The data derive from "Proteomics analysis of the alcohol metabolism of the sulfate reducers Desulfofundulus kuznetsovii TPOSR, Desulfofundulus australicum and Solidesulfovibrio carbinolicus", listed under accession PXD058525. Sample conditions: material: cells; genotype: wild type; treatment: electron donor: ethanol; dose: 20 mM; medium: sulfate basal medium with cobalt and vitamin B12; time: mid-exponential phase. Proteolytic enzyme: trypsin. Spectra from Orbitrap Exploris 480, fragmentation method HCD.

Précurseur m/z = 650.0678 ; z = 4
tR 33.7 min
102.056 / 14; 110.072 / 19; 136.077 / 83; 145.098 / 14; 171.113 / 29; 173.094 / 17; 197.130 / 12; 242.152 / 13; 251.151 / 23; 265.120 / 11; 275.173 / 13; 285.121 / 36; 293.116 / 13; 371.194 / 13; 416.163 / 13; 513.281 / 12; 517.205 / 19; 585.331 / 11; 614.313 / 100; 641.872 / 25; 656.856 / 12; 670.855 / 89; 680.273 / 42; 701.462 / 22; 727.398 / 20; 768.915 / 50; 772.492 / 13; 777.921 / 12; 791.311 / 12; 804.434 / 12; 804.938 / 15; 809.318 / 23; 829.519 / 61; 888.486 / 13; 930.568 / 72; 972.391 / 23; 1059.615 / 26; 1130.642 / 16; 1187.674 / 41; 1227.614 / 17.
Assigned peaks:
  285.121 y2
  416.163 y3
  517.205 y4
  680.273 y5
  809.318 y6
  972.391 y7
  251.151 b2
  1227.614 b10
  614.313 b10^2
  670.855 b11^2
  727.398 b12^2
  777.921 b13^2
  791.311 y6-H2O
  768.915 b13-H2O^2
  804.434 b14-H2O^2
  145.098 internal TA-CO
  173.094 internal TA
  265.120 internal YT
  293.116 internal YE
  102.056 imm E
  110.072 imm H
  136.077 imm Y
  804.938 b14-H2O^2 M+1
ID: LHQALRTDYELLTAYEYTMHE
Match confidence: 99%
Mods: none
Calculated mass: 2596.2268 Da
Mass error: +5.9 ppm
Explained intensity: 63%
Bond coverage: 11 of 20
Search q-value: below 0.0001
Source protein: GAF domain-containing protein (C3Y92_13180, A0A4P6HLR5)
Position in protein: 166-186
Neutral mass: 2596.242 Da
Residues the ladder does not order: L1-H2, Q3-E10, H20-E21
Probably mixed in: IGAETGASILLGAK, 2+, precursor 650.88. Ions: b2 171.113, b3 242.152, y3 275.173, b4 371.194, y7 701.462, y8 772.492, y9 829.519, y10 930.568, y11 1059.615, y12 1130.642, y13 1187.674